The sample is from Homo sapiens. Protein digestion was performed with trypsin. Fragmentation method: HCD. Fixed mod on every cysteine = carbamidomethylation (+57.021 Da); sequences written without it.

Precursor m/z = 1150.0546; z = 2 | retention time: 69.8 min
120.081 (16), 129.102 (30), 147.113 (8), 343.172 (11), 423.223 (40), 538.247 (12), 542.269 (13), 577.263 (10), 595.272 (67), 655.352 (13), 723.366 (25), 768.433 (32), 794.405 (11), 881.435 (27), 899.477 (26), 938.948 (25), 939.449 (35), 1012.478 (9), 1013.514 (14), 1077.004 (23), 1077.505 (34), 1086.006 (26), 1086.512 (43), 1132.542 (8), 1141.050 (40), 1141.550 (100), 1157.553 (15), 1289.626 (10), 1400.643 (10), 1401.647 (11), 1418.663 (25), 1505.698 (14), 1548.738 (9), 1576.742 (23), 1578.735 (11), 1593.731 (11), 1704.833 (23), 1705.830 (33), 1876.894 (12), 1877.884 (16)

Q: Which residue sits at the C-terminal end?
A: The residue is lysine (K).

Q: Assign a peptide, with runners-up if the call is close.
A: RGEAQLLMNEFESAKGDFEK
How sure: 99%

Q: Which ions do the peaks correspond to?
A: y1 +K (147.113), y3 +FE (423.223), y4 +D (538.247), y5 +G (595.272), y6 +K (723.366), y7 +A (794.405), y8 +S (881.435), y10 +FE (1157.553), y12 +NE (1400.643), b3 +RGE (343.172), b5 +AQ (542.269), b6 +L (655.352), b7 +L (768.433), b8 +M (899.477), b9 +N (1013.514), b11 +EF (1289.626), b12 +E (1418.663), b13 +S (1505.698), b14 +A (1576.742), b15 +K (1704.833), b17 +GD (1876.894), b17^2+ (938.948), b18^2+ +F (1012.478), b19^2+ +E (1077.004), y1-H2O (129.102), y5-H2O (577.263), b12-NH3 (1401.647), a14 (1548.738), p-H2O^2+ (1141.050), p-NH3^2+ (1141.550), imm F (120.081), b17^2+ isotope (939.449), b19^2+ isotope (1077.505), b15 isotope (1705.830), b17 isotope (1877.884)

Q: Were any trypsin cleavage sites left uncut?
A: The missed-cleavage count is 2, with no cut after R1 and K15.

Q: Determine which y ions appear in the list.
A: y1, y3, y4, y5, y6, y7, y8, y10 and y12.

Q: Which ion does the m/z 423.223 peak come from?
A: The ion at m/z 423.223 is y3, corresponding to the last 3 residues (FEK), charge 1+.

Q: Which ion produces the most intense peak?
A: The ion at m/z 1141.550 is p-NH3^2+, corresponding to the whole peptide after loss of ammonia.